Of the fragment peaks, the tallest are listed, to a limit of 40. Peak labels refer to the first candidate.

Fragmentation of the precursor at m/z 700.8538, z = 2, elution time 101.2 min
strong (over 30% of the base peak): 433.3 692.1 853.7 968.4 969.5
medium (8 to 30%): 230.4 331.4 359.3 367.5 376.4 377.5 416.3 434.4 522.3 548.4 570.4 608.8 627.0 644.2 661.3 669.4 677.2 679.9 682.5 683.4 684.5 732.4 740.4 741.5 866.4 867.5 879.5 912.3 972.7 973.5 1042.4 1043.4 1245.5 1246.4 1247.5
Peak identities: y4 433.3; y5 +D 548.4; y6 +I 661.3; y7 +A 732.4; y8 +F 879.5; y9 +Y 1042.4; b1 +[TMT6plex]-E 359.3; b2 +Y 522.3; b3 +F 669.4; b4 +A 740.4; b5 +I 853.7; b6 +D 968.4; y6++ or a1 331.4; precursor-H2O++ 692.1; y4 13C 434.4; b4 13C 741.5; b6 13C 969.5; y9 13C 1043.4
Proposed peptide: [TMT6plex]-EYFAIDNSGR
Confidence: 0.99
Not ruled out: none found
Formula: C59[13C]4H94N15[15N]O20
Precursor mass error: -0.3 ppm
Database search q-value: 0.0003
Source protein: Cadherin-5 (CDH5, P33151)
Location: 198-207

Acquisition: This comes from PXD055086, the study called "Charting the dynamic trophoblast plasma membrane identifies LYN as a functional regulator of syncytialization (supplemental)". The sample is from Homo sapiens. The sample: extract: streptavidin enrichment of proximity-biotinylated plasma membrane proteins. Proteolysis: trypsin. Acquisition: CID on Orbitrap Fusion Lumos. Fragments were measured at unit resolution, so match them within 0.5 m/z.